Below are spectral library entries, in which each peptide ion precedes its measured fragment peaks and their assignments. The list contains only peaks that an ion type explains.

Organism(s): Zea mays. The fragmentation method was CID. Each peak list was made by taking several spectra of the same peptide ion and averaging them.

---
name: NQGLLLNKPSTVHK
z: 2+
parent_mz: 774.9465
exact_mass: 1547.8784
peaks:
- [243.103, 19, "b2"]
- [284.167, 25, "y2"]
- [300.124, 27, "b3"]
- [385.213, 23, "a4"]
- [413.207, 66, "b4"]
- [509.274, 22, "b5-17"]
- [526.288, 58, "b5"]
- [622.352, 19, "b6-17"]
- [650.354, 16, "y6-18"]
- [653.883, 61, "y12^2+"]
- [668.364, 100, "y6"]
- [701.883, 30, "b13^2+"]
- [717.916, 25, "y13^2+"]
- [765.930, 48, "precursor-18^2+"]
- [766.427, 85, "precursor-17^2+"]
- [796.456, 58, "y7"]
- [881.511, 22, "b8"]
- [910.499, 100, "y8"]
- [1023.582, 72, "y9"]
- [1136.665, 46, "y10"]
- [1265.703, 20, "b12"]
- [1306.764, 22, "y12"]
- [1307.777, 23, "y12 M+1"]
P(correct): 0.99

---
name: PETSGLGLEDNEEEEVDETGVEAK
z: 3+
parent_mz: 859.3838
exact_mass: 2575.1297
peaks:
- [503.274, 21, "y5"]
- [585.280, 56, "b6"]
- [604.322, 23, "y6"]
- [642.301, 14, "b7"]
- [727.385, 9, "a8"]
- [733.362, 20, "y7"]
- [755.381, 49, "b8"]
- [830.372, 10, "y8-18"]
- [848.385, 100, "y8"]
- [884.419, 16, "b9"]
- [947.459, 48, "y9"]
- [999.451, 21, "b10"]
- [1076.495, 24, "y10"]
- [1205.540, 10, "y11"]
- [1242.531, 9, "b12"]
- [1334.574, 9, "y12"]
P(correct): 0.99